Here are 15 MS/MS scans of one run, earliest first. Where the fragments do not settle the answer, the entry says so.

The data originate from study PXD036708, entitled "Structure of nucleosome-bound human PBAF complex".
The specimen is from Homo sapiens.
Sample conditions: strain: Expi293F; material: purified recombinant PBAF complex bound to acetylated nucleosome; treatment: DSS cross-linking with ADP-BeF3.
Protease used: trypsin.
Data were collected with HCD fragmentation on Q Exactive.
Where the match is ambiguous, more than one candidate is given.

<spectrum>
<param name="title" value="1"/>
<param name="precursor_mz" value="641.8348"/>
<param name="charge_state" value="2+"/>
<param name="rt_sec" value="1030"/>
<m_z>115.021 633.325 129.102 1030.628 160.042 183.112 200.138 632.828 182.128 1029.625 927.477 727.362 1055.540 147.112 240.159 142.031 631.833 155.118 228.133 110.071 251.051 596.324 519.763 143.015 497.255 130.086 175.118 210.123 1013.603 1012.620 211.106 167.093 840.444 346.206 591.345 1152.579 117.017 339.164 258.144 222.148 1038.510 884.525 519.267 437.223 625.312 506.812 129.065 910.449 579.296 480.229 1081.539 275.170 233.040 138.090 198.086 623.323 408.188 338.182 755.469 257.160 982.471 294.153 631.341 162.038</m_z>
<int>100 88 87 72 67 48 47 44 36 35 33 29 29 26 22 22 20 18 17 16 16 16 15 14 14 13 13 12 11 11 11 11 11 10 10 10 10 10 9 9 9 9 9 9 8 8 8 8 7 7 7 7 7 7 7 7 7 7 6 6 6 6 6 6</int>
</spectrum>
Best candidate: QVQSLMVH[+57.0215]QR (prob. 0.75); alternatively other (prob. 0.25)
Peak assignments: 110.071 [imm. H]; 175.118 [y1+]; 200.138 [a2+]; 210.123 [b2-H2O+]; 211.106 [b2-NH3+]; 228.133 [b2+]; 338.182 [b3-H2O+]; 339.164 [b3-NH3+]; 480.229 [y3-NH3+]; 497.255 [y3+]; 519.267 [y8-H2O++]; 519.763 [y8-NH3++]; 579.296 [y4-NH3+]; 596.324 [y4+]; 632.828 [precursor-H2O++]; 633.325 [precursor-NH3++]; 727.362 [y5+]; 840.444 [y6+]; 910.449 [y7-NH3+]; 927.477 [y7+]; 1038.510 [y8-NH3+]; 1055.540 [y8+]

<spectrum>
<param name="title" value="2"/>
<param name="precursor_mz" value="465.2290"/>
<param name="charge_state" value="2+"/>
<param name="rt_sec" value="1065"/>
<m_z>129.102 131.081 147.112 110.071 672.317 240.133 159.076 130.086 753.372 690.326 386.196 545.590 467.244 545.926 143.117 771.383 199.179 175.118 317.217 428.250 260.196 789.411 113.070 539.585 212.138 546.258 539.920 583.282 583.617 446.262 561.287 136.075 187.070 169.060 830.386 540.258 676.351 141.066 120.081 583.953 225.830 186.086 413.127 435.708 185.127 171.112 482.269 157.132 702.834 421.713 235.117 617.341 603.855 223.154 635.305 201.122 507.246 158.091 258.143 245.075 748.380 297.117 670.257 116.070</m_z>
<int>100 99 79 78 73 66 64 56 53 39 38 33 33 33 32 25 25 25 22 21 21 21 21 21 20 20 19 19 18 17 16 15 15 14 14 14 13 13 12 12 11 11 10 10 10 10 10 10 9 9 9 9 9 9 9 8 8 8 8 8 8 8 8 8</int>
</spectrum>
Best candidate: SAVE[-18.0106]DEGLK (prob. 0.75); alternatively other (prob. 0.25)
Peak assignments: 129.102 [y1-H2O+]; 130.086 [y1-NH3+]; 131.081 [a2+]; 141.066 [b2-H2O+]; 143.117 [int AV-CO]; 147.112 [y1+]; 159.076 [b2+]; 169.060 [int EG-H2O]; 171.112 [int AV]; 187.070 [int EG]; 240.133 [b3-H2O+]; 245.075 [int DE]; 258.143 [b3+]; 260.196 [y2+]; 317.217 [y3+]; 386.196 [y7++]; 413.127 [int E[-18.0106]DEG]; 421.713 [y8++]; 428.250 [y4-H2O+]; 446.262 [y4+]; 561.287 [y5+]; 670.257 [b7+]; 672.317 [y6+]; 753.372 [y7-H2O+]; 771.383 [y7+]

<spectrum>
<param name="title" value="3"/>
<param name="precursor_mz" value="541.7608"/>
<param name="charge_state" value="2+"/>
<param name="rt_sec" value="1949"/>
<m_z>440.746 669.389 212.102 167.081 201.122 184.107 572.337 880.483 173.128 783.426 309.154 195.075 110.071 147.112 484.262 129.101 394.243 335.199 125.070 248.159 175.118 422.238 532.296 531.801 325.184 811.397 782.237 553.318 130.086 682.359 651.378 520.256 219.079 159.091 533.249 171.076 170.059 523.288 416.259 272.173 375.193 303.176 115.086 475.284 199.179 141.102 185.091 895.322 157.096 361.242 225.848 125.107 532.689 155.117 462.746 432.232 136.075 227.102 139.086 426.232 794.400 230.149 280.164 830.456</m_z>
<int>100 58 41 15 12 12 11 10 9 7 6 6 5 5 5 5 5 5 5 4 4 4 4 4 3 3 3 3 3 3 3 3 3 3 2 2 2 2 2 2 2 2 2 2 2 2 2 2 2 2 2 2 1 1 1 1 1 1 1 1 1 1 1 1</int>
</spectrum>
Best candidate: [+43.0058]-DIEEHLQR (prob. 0.40); alternatively other (prob. 0.60)
Peak assignments: 110.071 [imm. H]; 175.118 [y1+]; 303.176 [y2+]; 416.259 [y3+]; 462.746 [y7++]; 533.249 [precursor-NH3++]; 553.318 [y4+]; 682.359 [y5+]; 811.397 [y6+]

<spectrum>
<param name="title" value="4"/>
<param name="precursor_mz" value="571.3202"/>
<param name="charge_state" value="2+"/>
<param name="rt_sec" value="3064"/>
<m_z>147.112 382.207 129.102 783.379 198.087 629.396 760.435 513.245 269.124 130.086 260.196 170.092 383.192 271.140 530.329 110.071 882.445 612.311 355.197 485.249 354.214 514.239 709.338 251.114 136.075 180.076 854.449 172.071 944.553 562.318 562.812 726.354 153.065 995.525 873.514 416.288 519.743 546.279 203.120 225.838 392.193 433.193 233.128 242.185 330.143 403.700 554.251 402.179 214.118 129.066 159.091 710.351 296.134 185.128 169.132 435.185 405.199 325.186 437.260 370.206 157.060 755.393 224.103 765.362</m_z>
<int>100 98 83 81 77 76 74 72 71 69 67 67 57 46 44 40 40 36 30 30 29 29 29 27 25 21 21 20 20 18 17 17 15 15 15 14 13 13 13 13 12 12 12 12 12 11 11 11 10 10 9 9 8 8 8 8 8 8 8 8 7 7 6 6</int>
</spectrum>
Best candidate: QS[-18.0106]ALMVNGVLK (prob. 0.90)
Bonds covered: 9 of 10; Source protein: SWI/SNF-related matrix-associated actin-dependent regulator of chromatin subfamily A member 4 (SMARCA4, P51532); Protein positions: 745-755; Residues whose order the peaks leave open: Q1-S2
Peak assignments: 129.102 [y1-H2O+]; 130.086 [y1-NH3+]; 147.112 [y1+]; 170.092 [a2+]; 172.071 [int NG]; 180.076 [b2-H2O+]; 185.128 [int AL]; 198.087 [b2+]; 214.118 [int VN]; 242.185 [y2-H2O+]; 251.114 [b3-H2O+]; 260.196 [y2+]; 269.124 [b3+]; 271.140 [int VNG]; 354.214 [a4+]; 370.206 [int VNGV]; 382.207 [b4+]; 402.179 [int MVNG]; 416.288 [y4+]; 437.260 [y8++]; 485.249 [a5+]; 513.245 [b5+]; 530.329 [y5+]; 562.318 [precursor-H2O++]; 562.812 [precursor-NH3++]; 612.311 [b6+]; 629.396 [y6+]; 709.338 [b7-NH3+]; 726.354 [b7+]; 760.435 [y7+]; 765.362 [b8-H2O+]; 783.379 [b8+]; 854.449 [a9+]; 873.514 [y8+]; 882.445 [b9+]; 944.553 [y9+]; 995.525 [b10+]

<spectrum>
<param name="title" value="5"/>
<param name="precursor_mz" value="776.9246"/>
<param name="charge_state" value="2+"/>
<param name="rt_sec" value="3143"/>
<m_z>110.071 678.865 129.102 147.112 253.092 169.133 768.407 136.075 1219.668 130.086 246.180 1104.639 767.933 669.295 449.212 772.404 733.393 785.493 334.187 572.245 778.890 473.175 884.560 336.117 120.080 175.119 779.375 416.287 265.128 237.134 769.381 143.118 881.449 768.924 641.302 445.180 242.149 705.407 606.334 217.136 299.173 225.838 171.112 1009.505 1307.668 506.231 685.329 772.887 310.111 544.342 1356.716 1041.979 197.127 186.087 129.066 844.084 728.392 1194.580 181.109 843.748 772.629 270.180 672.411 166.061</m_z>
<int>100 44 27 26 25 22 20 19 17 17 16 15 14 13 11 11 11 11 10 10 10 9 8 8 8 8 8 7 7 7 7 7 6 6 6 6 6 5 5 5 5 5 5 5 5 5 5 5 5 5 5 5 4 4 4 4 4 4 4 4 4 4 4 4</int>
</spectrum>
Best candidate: PVHDGYVLQQGIVK (prob. 0.99)
Bonds covered: 13 of 13; Termini: one end was not made by the enzyme; Residues whose order the peaks leave open: none
Peak assignments: 110.071 [imm. H]; 129.102 [y1-H2O+]; 130.086 [y1-NH3+]; 136.075 [imm. Y]; 143.118 [int GI-CO]; 147.112 [y1+]; 169.133 [a2+]; 171.112 [int GI]; 186.087 [int QG]; 197.127 [b2+]; 237.134 [int VH]; 242.149 [int LQ]; 246.180 [y2+]; 253.092 [int HD]; 270.180 [int GIV]; 299.173 [int QGI]; 310.111 [int HDG]; 334.187 [b3+]; 336.117 [int DGY]; 416.287 [y4+]; 449.212 [b4+]; 473.175 [int HDGY]; 506.231 [b5+]; 544.342 [y5+]; 641.302 [a6+]; 669.295 [b6+]; 672.411 [y6+]; 678.865 [y12++]; 728.392 [y13++]; 767.933 [precursor-H2O++]; 768.407 [precursor-NH3++]; 785.493 [y7+]; 881.449 [b8+]; 884.560 [y8+]; 1009.505 [b9+]; 1104.639 [y10+]; 1194.580 [b11+]; 1219.668 [y11+]; 1307.668 [b12+]; 1356.716 [y12+]

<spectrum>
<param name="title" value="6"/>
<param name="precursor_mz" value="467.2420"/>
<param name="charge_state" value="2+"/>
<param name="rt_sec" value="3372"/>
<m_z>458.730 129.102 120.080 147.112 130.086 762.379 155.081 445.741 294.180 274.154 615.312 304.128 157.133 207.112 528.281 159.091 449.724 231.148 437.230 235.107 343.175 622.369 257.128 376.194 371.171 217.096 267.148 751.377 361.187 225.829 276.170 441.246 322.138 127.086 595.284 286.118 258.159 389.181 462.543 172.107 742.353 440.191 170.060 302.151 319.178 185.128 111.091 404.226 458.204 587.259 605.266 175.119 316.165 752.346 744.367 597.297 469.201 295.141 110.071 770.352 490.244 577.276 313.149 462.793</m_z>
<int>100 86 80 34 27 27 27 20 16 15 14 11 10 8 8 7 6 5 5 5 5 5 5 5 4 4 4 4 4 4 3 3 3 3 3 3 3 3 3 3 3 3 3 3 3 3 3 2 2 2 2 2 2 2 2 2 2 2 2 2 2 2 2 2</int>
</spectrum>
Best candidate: [+43.0058]-KFSSFFK (prob. 0.85); alternatively other (prob. 0.15)
Bonds covered: 6 of 6; Residues whose order the peaks leave open: none
Peak assignments: 120.080 [imm. F]; 129.102 [y1-H2O+]; 130.086 [y1-NH3+]; 147.112 [y1+]; 172.107 [b1+]; 207.112 [int FS-CO]; 217.096 [int FS-H2O]; 235.107 [int FS]; 267.148 [int FF-CO]; 276.170 [y2-H2O+]; 294.180 [y2+]; 295.141 [int FF]; 302.151 [b2-NH3+]; 304.128 [int FSS-H2O]; 319.178 [b2+]; 322.138 [int FSS]; 389.181 [b3-NH3+]; 441.246 [y3+]; 458.730 [precursor-NH3++]; 528.281 [y4+]; 597.297 [y5-H2O+]; 615.312 [y5+]; 744.367 [y6-H2O+]; 762.379 [y6+]; 770.352 [b6-NH3+]

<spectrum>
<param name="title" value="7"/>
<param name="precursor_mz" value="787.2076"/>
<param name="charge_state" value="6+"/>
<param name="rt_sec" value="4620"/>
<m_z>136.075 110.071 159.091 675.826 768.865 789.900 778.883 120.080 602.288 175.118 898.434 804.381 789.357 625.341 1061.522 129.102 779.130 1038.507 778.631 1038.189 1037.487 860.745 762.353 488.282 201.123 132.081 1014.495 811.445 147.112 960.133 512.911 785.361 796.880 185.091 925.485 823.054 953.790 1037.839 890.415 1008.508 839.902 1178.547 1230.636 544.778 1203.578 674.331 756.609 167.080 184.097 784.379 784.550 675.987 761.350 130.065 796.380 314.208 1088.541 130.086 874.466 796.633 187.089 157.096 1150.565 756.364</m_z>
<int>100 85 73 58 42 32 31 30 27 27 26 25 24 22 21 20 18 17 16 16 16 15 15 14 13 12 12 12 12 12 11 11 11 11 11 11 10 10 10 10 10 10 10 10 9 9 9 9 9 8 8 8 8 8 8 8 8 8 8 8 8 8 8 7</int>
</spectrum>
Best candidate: unassigned

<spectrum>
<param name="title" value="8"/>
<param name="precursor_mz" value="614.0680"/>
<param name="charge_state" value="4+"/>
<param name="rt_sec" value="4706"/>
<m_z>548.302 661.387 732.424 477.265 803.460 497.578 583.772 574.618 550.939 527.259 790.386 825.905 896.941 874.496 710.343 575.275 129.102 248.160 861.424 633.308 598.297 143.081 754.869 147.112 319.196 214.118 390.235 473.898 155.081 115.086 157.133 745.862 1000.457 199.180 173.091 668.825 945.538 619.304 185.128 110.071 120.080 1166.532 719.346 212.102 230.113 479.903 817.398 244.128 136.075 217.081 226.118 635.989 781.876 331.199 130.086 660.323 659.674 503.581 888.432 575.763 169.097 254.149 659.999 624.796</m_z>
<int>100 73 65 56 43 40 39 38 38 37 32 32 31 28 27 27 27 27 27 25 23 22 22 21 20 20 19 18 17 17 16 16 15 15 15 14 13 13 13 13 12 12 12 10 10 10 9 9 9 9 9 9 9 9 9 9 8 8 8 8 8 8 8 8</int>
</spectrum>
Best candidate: [+43.0058]-KVEHEISEGNVATAAAAALASAATK (prob. 0.35); alternatively other (prob. 0.65)
Peak assignments: 110.071 [imm. H]; 115.086 [int AA-CO]; 129.102 [y1-H2O+]; 130.086 [y1-NH3+]; 143.081 [int AA]; 147.112 [y1+]; 155.081 [int AT-H2O]; 157.133 [int AL-CO]; 173.091 [int AT]; 185.128 [int AL]; 212.102 [int ASA-H2O]; 214.118 [int NV]; 217.081 [int SE]; 226.118 [int ATA-H2O]; 230.113 [int ASA]; 244.128 [int ATA]; 248.160 [y2+]; 254.149 [b2-NH3+]; 319.196 [y3+]; 331.199 [y7++]; 390.235 [y4+]; 477.265 [y5+]; 479.903 [b13+++]; 503.581 [b14+++]; 527.259 [b15+++]; 548.302 [y6+]; 550.939 [b16+++]; 574.618 [b17+++]; 583.772 [b10++]; 598.297 [b18+++]; 624.796 [b11-NH3++]; 633.308 [b11++]; 635.989 [b19+++]; 659.674 [b20+++]; 661.387 [y7+]; 668.825 [b12++]; 710.343 [b13-H2O++]; 719.346 [b13++]; 732.424 [y8+]; 745.862 [b14-H2O++]; 754.869 [b14++]; 781.876 [b15-NH3++]; 790.386 [b15++]; 803.460 [y9+]; 817.398 [b16-NH3++]; 825.905 [b16++]; 861.424 [b17++]; 874.496 [y10+]; 888.432 [b18-NH3++]; 896.941 [b18++]; 945.538 [y11+]; 1166.532 [b10+]

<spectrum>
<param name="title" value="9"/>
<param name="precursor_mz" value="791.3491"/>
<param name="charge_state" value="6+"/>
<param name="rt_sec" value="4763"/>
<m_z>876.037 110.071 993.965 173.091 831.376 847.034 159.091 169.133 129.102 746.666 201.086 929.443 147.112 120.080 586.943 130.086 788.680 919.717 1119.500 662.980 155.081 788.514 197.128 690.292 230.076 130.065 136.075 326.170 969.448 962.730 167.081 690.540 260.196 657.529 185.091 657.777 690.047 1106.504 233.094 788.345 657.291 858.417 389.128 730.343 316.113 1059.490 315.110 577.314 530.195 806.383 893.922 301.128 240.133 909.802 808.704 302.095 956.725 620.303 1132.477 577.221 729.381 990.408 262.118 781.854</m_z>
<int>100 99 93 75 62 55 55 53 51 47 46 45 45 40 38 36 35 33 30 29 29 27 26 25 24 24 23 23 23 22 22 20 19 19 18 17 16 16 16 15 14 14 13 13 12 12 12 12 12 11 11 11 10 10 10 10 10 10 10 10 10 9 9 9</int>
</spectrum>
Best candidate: AEDNFNLEKEKEDVPVEMSN[+0.9840]GEPGC[+57.0215]HYFEQLHYNDMWLK (prob. 0.70); alternatively AEDNFNLEKEKEDVPVEMSNGEPGC[+57.0215]HYFEQLHYNDMWLK via the M+1 peak (prob. 0.15)
Deamidation and a 13C precursor both add about 1 Da.
Source protein: Protein polybromo-1 (PBRM1, Q86U86); Protein positions: 1121-1159
Peak assignments, assuming the first: 110.071 [imm. H]; 120.080 [imm. F]; 129.102 [y1-H2O+]; 130.086 [y1-NH3+]; 136.075 [imm. Y]; 147.112 [y1+]; 155.081 [int PG]; 159.091 [imm. W]; 169.133 [int VP-CO]; 173.091 [a2+]; 197.128 [int VP]; 201.086 [b2+]; 230.076 [int DN]; 260.196 [y2+]; 262.118 [int NF]; 301.128 [int HY]; 302.095 [int N[+0.9840]GE]; 315.110 [int PGC[+57.0215]]; 316.113 [b3+]; 326.170 [int PVE]; 389.128 [int SN[+0.9840]GE]; 530.195 [int HYND]; 577.221 [b5+]; 577.314 [y4+]; 586.943 [b15+++]; 662.980 [b17+++]; 730.343 [y11-NH3++]; 746.666 [y17+++]; 781.854 [b13++]; 788.345 [precursor-H2O^6]; 788.514 [precursor-NH3^6]; 788.680 [precursor-NH3^6 isotope]; 806.383 [y6+]; 831.376 [b14++]; 847.034 [y20+++]; 876.037 [y21+++]; 893.922 [y13++]; 919.717 [y22+++]; 929.443 [b16++]; 962.730 [y23+++]; 969.448 [y7+]; 993.965 [b17++]; 1059.490 [b18++]; 1106.504 [y8+]; 1119.500 [y17++]

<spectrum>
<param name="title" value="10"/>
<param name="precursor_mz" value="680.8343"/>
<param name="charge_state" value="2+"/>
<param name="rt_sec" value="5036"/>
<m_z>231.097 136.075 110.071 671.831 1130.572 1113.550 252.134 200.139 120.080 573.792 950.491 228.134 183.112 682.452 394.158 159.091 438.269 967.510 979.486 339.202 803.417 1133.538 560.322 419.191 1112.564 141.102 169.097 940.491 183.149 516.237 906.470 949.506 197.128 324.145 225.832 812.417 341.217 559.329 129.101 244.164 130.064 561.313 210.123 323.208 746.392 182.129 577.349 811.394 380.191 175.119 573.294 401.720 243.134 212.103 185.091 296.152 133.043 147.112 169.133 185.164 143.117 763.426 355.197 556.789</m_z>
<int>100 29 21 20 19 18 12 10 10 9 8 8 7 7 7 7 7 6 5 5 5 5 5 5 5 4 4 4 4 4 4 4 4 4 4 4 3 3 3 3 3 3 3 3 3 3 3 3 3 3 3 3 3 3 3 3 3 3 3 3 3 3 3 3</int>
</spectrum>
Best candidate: QVLVHWGFYPD (prob. 0.99)
Bonds covered: 6 of 10; Source protein: SWI/SNF complex subunit SMARCC1 (SMARCC1, Q92922); Protein positions: 228-238; Termini: one end was not made by the enzyme; Residues whose order the peaks leave open: Q1-V2, V4-H5, G7-F8, P10-D11
Peak assignments: 110.071 [imm. H]; 120.080 [imm. F]; 136.075 [imm. Y]; 159.091 [imm. W]; 200.139 [a2+]; 210.123 [b2-H2O+]; 228.134 [b2+]; 231.097 [y2+]; 323.208 [b3-H2O+]; 324.145 [int HW]; 341.217 [b3+]; 394.158 [y3+]; 401.720 [b7-H2O++]; 556.789 [b9-H2O++]; 559.329 [b5-H2O+]; 560.322 [b5-NH3+]; 577.349 [b5+]; 671.831 [precursor-H2O++]; 746.392 [b6-NH3+]; 763.426 [b6+]; 803.417 [b7-NH3+]; 949.506 [b8-H2O+]; 950.491 [b8-NH3+]; 967.510 [b8+]; 1112.564 [b9-H2O+]; 1113.550 [b9-NH3+]; 1130.572 [b9+]; 1133.538 [y9+]

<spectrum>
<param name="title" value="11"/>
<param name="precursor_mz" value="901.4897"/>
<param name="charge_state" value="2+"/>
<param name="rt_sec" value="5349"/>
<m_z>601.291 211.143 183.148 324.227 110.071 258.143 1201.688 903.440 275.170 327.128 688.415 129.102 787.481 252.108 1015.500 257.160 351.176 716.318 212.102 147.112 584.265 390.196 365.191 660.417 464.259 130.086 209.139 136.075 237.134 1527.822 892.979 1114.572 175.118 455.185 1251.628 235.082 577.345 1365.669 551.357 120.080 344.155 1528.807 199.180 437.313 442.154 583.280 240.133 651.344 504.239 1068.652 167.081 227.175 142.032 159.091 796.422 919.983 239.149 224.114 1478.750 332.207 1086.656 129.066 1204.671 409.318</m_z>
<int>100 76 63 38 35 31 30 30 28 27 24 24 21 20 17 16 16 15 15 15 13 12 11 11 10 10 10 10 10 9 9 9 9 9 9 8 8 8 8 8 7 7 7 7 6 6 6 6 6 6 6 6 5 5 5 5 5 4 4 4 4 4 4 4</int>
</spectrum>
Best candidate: PIIINHVISVDPNDQK (prob. 0.99)
Bonds covered: 12 of 15; Source protein: SWI/SNF-related matrix-associated actin-dependent regulator of chromatin subfamily D member 1 (SMARCD1, Q96GM5); Protein positions: 370-385; Termini: one end was not made by the enzyme; Residues whose order the peaks leave open: P1-I2, I8-V10
Peak assignments: 110.071 [imm. H]; 129.102 [y1-H2O+]; 130.086 [y1-NH3+]; 147.112 [y1+]; 183.148 [a2+]; 199.180 [int II-CO]; 209.139 [int HV-CO]; 211.143 [b2+]; 212.102 [int PN]; 224.114 [int NH-CO]; 227.175 [int II]; 237.134 [int HV]; 252.108 [int NH]; 257.160 [y2-H2O+]; 258.143 [y2-NH3+]; 275.170 [y2+]; 324.227 [b3+]; 327.128 [int DPN]; 351.176 [int NHV]; 365.191 [int INH]; 390.196 [y3+]; 409.318 [a4+]; 437.313 [b4+]; 442.154 [int DPND]; 455.185 [int PNDQ]; 464.259 [int INHV]; 504.239 [y4+]; 551.357 [b5+]; 583.280 [y5-H2O+]; 584.265 [y5-NH3+]; 601.291 [y5+]; 660.417 [a6+]; 688.415 [b6+]; 716.318 [y6+]; 787.481 [b7+]; 796.422 [y14++]; 892.979 [precursor-NH3++]; 1015.500 [y9+]; 1068.652 [b10-H2O+]; 1086.656 [b10+]; 1114.572 [y10+]; 1201.688 [b11+]; 1251.628 [y11+]; 1365.669 [y12+]; 1478.750 [y13+]; 1527.822 [b14+]

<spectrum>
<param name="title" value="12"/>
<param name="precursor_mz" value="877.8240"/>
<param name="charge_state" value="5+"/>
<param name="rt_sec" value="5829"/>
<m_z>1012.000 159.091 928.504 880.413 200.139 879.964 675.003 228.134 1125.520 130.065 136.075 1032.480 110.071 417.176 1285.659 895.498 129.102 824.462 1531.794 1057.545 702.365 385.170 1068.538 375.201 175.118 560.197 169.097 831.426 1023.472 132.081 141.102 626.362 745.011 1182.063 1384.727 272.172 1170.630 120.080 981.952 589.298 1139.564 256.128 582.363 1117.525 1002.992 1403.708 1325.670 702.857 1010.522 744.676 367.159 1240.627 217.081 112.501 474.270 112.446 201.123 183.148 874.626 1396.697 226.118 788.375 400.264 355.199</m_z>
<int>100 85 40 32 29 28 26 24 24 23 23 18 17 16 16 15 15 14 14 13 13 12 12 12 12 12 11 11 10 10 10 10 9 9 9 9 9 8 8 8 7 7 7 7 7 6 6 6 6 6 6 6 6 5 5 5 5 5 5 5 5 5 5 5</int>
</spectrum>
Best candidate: DKQVLLHWGYYPD[-18.0106]SYDTWIPASEIEASVEDAPTPEKPR (prob. 0.15); alternatively DKQVLLHWGYYPDSYD[-18.0106]TWIPASEIEASVEDAPTPEKPR (prob. 0.15); alternatively DKQVLLHWGYYPDS[-18.0106]YDTWIPASEIEASVEDAPTPEKPR (prob. 0.10); alternatively other (prob. 0.60)
The doubt is over which residue is modified.
Peak assignments, assuming the first: 110.071 [imm. H]; 136.075 [imm. Y]; 141.102 [int PA-CO]; 159.091 [imm. W]; 169.097 [int PA]; 175.118 [y1+]; 200.139 [int QV-CO]; 217.081 [int DT]; 226.118 [b2-H2O+]; 228.134 [int QV]; 256.128 [int PAS]; 272.172 [y2+]; 355.199 [y6-H2O++]; 385.170 [int PASE]; 400.264 [y3+]; 560.197 [int PD[-18.0106]SYD]; 626.362 [y5+]; 675.003 [y19+++]; 702.365 [b11++]; 788.375 [b19+++]; 824.462 [y7+]; 895.498 [y8+]; 981.952 [b16++]; 1002.992 [y19-H2O++]; 1010.522 [y9+]; 1012.000 [y19++]; 1023.472 [b17-H2O++]; 1032.480 [b17++]; 1068.538 [y20++]; 1125.520 [b18++]; 1139.564 [y10+]; 1182.063 [b19++]; 1325.670 [y12+]; 1396.697 [y13+]; 1403.708 [b11+]

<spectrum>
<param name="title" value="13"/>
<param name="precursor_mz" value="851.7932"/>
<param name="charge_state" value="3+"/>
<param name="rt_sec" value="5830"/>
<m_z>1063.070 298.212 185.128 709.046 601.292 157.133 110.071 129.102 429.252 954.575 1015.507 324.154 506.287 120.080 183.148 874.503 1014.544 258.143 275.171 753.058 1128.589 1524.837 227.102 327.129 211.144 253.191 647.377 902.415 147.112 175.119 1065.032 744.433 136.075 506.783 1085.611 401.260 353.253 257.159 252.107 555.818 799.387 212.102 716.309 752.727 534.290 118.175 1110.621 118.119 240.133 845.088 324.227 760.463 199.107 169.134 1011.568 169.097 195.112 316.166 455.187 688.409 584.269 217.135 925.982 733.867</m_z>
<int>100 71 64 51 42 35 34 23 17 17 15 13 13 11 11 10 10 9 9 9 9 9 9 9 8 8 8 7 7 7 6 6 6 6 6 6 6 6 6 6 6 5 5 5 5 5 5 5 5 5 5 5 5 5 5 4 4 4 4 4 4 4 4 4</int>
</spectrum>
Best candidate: ALLMPPEPIIINHVISVDPNDQK (prob. 0.90)
Bonds covered: 10 of 22; Source protein: SWI/SNF-related matrix-associated actin-dependent regulator of chromatin subfamily D member 1 (SMARCD1, Q96GM5); Protein positions: 363-385; Termini: one end was not made by the enzyme; Residues whose order the peaks leave open: A1-L2, P6-V14, S16-V17, P19-D21
Peak assignments: 110.071 [imm. H]; 129.102 [y1-H2O+]; 147.112 [y1+]; 157.133 [a2+]; 183.148 [int PI-CO]; 185.128 [b2+]; 195.112 [int PP]; 199.107 [int PE-CO]; 211.144 [int PI]; 212.102 [int PN]; 227.102 [int PE]; 252.107 [int NH]; 257.159 [y2-H2O+]; 258.143 [y2-NH3+]; 275.171 [y2+]; 298.212 [b3+]; 324.154 [int PPE]; 324.227 [int PII]; 327.129 [int DPN]; 401.260 [a4+]; 429.252 [b4+]; 455.187 [int PNDQ]; 534.290 [int PPEPI]; 584.269 [y5-NH3+]; 601.292 [y5+]; 647.377 [int PPEPII]; 688.409 [int PIIINH]; 716.309 [y6+]; 752.727 [y20+++]; 753.058 [y20+++ isotope]; 902.415 [y8+]; 1014.544 [y18++]; 1015.507 [y9+]; 1063.070 [y19++]; 1128.589 [y20++]

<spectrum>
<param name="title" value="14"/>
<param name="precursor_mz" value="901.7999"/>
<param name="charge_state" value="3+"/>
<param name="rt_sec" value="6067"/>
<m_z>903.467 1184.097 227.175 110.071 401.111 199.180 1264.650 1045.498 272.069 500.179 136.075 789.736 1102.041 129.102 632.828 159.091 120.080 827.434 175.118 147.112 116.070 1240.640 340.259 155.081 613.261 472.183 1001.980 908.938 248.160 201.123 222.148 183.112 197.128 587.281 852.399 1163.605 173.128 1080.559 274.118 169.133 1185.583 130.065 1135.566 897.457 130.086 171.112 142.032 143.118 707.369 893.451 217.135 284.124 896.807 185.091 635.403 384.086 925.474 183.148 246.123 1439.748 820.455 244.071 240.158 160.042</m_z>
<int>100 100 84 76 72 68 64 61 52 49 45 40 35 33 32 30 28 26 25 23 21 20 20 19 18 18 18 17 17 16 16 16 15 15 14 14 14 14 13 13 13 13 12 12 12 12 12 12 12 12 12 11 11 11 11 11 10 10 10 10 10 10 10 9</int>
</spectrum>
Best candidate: SLPPSTGFPLQASGVPSPYLSSLASSR (prob. 0.60); alternatively other (prob. 0.40)
Peak assignments: 120.080 [imm. F]; 136.075 [imm. Y]; 173.128 [a2+]; 175.118 [y1+]; 183.112 [b2-H2O+]; 201.123 [b2+]; 632.828 [y12++]; 707.369 [y7+]; 820.455 [y8+]; 1080.559 [y10+]; 1264.650 [y12+]; 1439.748 [b15+]

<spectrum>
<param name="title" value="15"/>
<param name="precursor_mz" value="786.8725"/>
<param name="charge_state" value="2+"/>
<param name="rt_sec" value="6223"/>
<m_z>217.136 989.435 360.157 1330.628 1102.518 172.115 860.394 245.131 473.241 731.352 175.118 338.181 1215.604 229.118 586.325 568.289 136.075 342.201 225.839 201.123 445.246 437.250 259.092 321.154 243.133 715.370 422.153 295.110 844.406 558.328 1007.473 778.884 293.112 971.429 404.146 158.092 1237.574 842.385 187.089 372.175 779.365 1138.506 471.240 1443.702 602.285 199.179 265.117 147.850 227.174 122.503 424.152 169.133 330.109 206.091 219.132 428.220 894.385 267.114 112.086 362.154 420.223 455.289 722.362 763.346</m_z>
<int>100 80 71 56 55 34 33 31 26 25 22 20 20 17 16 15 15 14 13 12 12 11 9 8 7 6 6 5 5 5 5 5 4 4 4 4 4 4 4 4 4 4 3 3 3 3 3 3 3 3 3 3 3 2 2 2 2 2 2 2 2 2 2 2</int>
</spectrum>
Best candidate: no reliable match